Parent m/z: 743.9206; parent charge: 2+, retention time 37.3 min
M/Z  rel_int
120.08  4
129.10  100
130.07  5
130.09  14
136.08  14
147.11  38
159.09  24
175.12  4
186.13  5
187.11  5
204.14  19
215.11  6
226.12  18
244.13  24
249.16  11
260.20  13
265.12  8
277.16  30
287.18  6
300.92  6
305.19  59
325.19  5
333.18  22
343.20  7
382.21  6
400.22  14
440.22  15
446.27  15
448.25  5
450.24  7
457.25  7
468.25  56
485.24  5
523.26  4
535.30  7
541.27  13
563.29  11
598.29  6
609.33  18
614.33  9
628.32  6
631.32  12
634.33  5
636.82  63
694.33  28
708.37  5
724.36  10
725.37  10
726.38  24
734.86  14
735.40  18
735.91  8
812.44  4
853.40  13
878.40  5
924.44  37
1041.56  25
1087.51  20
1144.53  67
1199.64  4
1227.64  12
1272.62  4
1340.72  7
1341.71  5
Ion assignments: y1-H2O (129.10); y1-NH3 (130.09); y1 (147.11); Imm-W (159.09); y2 (260.20); b8-H2O 2+ (448.25); b8 2+ (457.25); b10 2+ (614.33); b7 (812.44); b9 (1041.56); y10-H2O (1199.64); b10 (1227.64); b11 (1340.72)
Peptide matches:
  RITQQANTQWLK, strong
Modified residues: none; Formula: C65H107N21O19; Calculated mass: 1485.8052 Da; Error: +14.4 ppm; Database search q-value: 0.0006; Source protein: dextransucrase (KIJ07_01180, A0ABS7V231); Protein's organism: Leuconostoc gelidum; Precursor neutral mass: 1485.827 Da; Residues whose order the peaks leave open: R1-N7

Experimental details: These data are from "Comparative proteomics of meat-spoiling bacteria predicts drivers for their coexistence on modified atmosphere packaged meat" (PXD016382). Sample details: material: bacterial cells; medium: meat simulation medium; time: exponential growth phase. Proteolytic enzyme: trypsin. The mass spectrometer used was Q Exactive HF-X, with HCD as the fragmentation method.